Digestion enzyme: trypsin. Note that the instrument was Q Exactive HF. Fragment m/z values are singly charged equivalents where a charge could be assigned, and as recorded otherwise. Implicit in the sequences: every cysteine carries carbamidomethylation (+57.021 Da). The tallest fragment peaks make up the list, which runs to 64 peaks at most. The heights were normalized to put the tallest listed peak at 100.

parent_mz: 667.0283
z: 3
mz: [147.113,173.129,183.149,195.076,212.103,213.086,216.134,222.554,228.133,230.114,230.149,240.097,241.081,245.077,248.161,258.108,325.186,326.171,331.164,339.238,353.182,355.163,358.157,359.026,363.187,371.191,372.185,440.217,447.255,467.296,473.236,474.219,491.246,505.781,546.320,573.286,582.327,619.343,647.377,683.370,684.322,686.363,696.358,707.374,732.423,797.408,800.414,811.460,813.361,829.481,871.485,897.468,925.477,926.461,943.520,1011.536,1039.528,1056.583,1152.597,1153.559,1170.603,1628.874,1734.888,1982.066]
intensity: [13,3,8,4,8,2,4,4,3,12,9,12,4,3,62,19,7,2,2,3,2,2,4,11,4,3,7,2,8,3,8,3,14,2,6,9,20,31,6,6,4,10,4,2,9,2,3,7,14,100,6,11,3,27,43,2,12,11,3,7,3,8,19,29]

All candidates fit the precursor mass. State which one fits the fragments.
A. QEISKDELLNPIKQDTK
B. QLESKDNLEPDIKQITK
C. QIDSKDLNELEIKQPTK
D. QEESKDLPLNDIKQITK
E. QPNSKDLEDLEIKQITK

A, namely QEISKDELLNPIKQDTK. How many b and y ions does each candidate match? 14 for A, 5 for B, 3 for C, 4 for D and 2 for E.

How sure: very high, 99%
Ions assigned:
147.11: y1+
212.10: internal NP
216.13: internal SK
228.13: internal LN
230.11: a2+
230.15: y2-H2O+
240.10: b2-H2O+
241.08: b2-NH3+
245.08: internal DE
248.16: y2+
258.11: b2+
325.19: internal LNP
339.24: internal PIK
353.18: b3-H2O+
363.19: y3+
371.19: b3+
372.19: internal KQD
440.22: b4-H2O+
467.30: internal PIKQ
473.24: y4-H2O+
474.22: y4-NH3+
491.25: y4+
582.33: internal PIKQD
619.34: y5+
683.37: internal PIKQDT
684.32: b6-NH3+
707.37: y12++
732.42: y6+
811.46: y7-H2O+
813.36: b7-NH3+
829.48: y7+
871.49: y15++
925.48: b8-H2O+
926.46: b8-NH3+
943.52: y8+
1039.53: b9-NH3+
1152.60: b10-H2O+
1153.56: b10-NH3+
1170.60: b10+
1628.87: y14+
1734.89: b15-NH3+